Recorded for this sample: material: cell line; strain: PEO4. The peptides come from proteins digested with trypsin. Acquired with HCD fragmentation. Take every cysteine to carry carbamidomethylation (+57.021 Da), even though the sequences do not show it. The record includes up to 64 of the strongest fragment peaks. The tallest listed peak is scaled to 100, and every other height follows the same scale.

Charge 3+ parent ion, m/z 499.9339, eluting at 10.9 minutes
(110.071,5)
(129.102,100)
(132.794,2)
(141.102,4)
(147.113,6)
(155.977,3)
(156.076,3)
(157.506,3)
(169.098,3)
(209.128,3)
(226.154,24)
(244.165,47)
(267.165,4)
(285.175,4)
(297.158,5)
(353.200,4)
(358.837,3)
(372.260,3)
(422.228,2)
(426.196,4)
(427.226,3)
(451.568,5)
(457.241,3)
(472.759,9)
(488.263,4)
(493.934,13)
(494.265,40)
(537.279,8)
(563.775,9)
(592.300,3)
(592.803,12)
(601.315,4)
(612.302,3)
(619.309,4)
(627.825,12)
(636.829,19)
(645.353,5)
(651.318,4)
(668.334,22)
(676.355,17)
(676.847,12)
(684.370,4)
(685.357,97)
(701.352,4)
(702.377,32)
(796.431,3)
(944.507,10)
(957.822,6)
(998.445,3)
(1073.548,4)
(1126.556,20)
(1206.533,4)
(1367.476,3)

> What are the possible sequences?
KPAQEGGKGGSEKPK [0.90]

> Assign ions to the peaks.
129.102 = y1-H2O, 141.102 = PA-CO internal, 147.113 = y1, 169.098 = PA internal, 209.128 = b2-NH3, 226.154 = b2, 244.165 = y2, 297.158 = b6-H2O^2, 372.260 = y3, 426.196 = PAQE internal, 427.226 = b9^2, 457.241 = y14^3, 472.759 = y10^2, 493.934 = prec-H2O^3, 494.265 = prec-NH3^3, 537.279 = y11^2, 563.775 = b12^2, 592.300 = y12-H2O^2, 592.803 = y12-NH3^2, 601.315 = y12^2, 619.309 = b13-NH3^2, 627.825 = b13^2, 636.829 = y13^2, 645.353 = y6, 651.318 = b7-NH3, 668.334 = b7, 676.355 = b14^2, 676.847 = y14-NH3^2, 684.370 = y7-H2O, 685.357 = y14^2, 702.377 = y7, 796.431 = b8, 944.507 = y10, 1073.548 = y11, 1126.556 = b12